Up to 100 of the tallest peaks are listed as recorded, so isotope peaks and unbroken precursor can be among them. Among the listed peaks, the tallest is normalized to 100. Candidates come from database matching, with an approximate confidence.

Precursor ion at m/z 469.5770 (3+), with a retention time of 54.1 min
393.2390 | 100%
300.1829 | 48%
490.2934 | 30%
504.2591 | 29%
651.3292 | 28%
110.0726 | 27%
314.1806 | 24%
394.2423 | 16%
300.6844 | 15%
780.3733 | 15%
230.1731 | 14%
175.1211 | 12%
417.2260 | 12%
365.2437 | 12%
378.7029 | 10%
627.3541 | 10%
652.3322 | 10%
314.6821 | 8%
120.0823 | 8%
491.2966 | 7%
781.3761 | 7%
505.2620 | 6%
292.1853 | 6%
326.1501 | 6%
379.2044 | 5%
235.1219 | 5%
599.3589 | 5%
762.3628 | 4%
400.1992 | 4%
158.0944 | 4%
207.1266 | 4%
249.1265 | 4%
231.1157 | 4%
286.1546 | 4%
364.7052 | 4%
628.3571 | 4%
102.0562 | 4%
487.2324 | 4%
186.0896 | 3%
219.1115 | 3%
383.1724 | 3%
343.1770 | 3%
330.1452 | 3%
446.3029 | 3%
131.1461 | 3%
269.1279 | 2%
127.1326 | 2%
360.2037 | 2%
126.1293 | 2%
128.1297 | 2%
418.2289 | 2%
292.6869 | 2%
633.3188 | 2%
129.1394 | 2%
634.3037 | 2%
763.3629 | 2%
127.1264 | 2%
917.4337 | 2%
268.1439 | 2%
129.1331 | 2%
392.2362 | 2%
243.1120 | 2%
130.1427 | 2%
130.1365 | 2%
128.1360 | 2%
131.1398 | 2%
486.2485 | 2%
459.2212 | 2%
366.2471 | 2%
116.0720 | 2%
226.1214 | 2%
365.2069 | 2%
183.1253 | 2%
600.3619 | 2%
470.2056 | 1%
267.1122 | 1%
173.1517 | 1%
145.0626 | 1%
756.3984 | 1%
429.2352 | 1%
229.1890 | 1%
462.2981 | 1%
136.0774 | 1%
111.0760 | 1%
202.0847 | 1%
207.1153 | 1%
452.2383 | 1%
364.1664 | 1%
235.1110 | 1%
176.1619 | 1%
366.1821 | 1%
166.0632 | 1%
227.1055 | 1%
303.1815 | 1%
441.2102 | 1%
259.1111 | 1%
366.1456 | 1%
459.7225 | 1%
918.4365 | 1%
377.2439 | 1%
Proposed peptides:
1. (tmt)-YPHEFSGGQR | 0.99
PTMs: a TMT 6/10/11-plex tag on the N-terminus | Elemental formula: C60[13C]4H92N17[15N]O18 | Mass error: +10.7 ppm | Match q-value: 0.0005 | Neutral mass: 1405.709 Da | Order taken from the database: none
Marked peaks: 393.2390 -> b1, 490.2934 -> b2, 504.2591 -> y5, 651.3292 -> y6, 110.0726 -> immonium H, 314.1806 -> b3++, 394.2423 -> b1 isotope, 780.3733 -> y7, 230.1731 -> tag ion, 175.1211 -> y1, 417.2260 -> y4, 365.2437 -> a1, 378.7029 -> b4++, 627.3541 -> b3, 652.3322 -> y6 isotope, 314.6821 -> b3++ isotope, 120.0823 -> immonium F, 491.2966 -> b2 isotope, 781.3761 -> y7 isotope, 505.2620 -> y5 isotope, 379.2044 -> b4++ isotope, 235.1219 -> internal PH, 599.3589 -> a3, 762.3628 -> y7-H2O, 400.1992 -> y4-NH3, 158.0944 -> y1-NH3, 207.1266 -> internal PH-CO, 286.1546 -> y2-NH3, 628.3571 -> b3 isotope, 102.0562 -> immonium E, 487.2324 -> y5-NH3, 186.0896 -> internal GQ, 343.1770 -> y3-NH3, 330.1452 -> internal SGGQ, 131.1461 -> reporter, 127.1326 -> reporter, 360.2037 -> y3, 126.1293 -> reporter, 128.1297 -> reporter, 418.2289 -> y4 isotope, 633.3188 -> y6-H2O, 129.1394 -> reporter, 634.3037 -> y6-NH3, 763.3629 -> y7-H2O isotope, 127.1264 -> reporter, 917.4337 -> y8, 129.1331 -> reporter, 243.1120 -> internal GGQ, 130.1427 -> reporter, 130.1365 -> reporter, 128.1360 -> reporter, 131.1398 -> reporter, 486.2485 -> y5-H2O, 459.2212 -> y8++, 366.2471 -> a1 isotope, 600.3619 -> a3 isotope, 267.1122 -> internal HE, 145.0626 -> internal SG, 756.3984 -> b4, 462.2981 -> a2, 136.0774 -> immonium Y, 111.0760 -> immonium H isotope, 202.0847 -> internal SGG, 207.1153 -> internal FS-CO, 452.2383 -> b5++, 364.1664 -> internal PHE, 235.1110 -> internal FS, 303.1815 -> y2, 459.7225 -> y8++ isotope, 918.4365 -> y8 isotope

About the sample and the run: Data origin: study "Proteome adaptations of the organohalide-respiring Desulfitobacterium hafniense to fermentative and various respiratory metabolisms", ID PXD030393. Origin (species): Desulfitobacterium hafniense DCB-2. Conditions of this sample: strain: DCB-2; material: cells; extract: OFF-Gel peptide fraction; fraction: 09. The protein sample was treated with trypsin for digestion. The instrument was Orbitrap Fusion Lumos, and the fragmentation method was HCD.